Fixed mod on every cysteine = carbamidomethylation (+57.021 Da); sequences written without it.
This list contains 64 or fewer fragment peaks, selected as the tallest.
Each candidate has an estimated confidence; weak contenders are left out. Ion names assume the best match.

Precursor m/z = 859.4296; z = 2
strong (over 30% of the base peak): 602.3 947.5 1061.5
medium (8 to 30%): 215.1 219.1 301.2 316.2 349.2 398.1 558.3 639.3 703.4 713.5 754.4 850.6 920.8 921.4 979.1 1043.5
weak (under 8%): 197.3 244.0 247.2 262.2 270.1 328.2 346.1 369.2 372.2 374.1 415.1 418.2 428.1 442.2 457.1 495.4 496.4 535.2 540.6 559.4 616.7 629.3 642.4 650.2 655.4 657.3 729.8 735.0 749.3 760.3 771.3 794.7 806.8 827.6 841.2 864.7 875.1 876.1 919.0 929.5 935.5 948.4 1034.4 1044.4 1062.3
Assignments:
* 262.2 = y2 +SR
* 349.2 = y3 +S
* 602.3 = y6 +PGV
* 703.4 = y7 +T
* 947.5 = y9 +PF
* 1061.5 = y10 +N
* 558.3 = b6
* 657.3 = b7 +V
* 771.3 = b8 +N
* 929.5 = y9-H2O
* 1043.5 = y10-H2O
* 369.2 = b4-H2O
* 639.3 = b7-H2O
* 754.4 = b8-NH3
* 215.1 = a2
* 629.3 = a7
* 559.4 = b6 iso1
* 948.4 = y9 iso1
* 1062.3 = y10 iso1
Hits: {"EISGGNVNPFTPGVSSR": 0.99}
Modifications: none | Molecular formula: C73H116N22O26 | Intensity explained: 57% | Protein: HEAT repeat-containing protein 5B (Heatr5b, Q8C547) | Residues the ladder does not order: E1-N6, P9-F10, P12-V14, S16-R17

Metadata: The sample was prepared from Mus musculus. Recorded for this sample: material: oncogene-expressing (E1A, HRas G12V) mouse embryonic fibroblasts; genotype: control shRNA (Renilla); medium: DMEM with 10% FBS. Protein digestion was performed with trypsin. How were the spectra acquired? On Orbitrap Eclipse, using HCD. Expect fragment mass errors of up to 0.5 m/z.